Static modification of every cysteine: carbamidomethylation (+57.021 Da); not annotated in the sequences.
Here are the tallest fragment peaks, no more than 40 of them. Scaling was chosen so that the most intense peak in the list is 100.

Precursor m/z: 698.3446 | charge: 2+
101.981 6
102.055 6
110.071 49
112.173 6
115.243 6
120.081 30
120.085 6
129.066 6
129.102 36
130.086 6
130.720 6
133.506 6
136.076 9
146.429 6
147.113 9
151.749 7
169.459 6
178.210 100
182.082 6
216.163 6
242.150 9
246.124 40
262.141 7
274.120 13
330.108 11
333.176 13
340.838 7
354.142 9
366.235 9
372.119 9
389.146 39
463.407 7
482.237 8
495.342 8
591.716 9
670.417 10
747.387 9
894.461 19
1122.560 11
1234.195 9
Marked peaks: none made
Best hit: not identified
Measured neutral mass: 1394.675 Da

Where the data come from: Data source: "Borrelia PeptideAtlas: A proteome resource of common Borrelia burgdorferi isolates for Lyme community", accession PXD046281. Material from Borreliella burgdorferi was analysed. Conditions of this sample: run type: fraction series; strain: B31-5A4; extract: total proteome, high pH reversed-phase fractionation; fraction: fraction 14.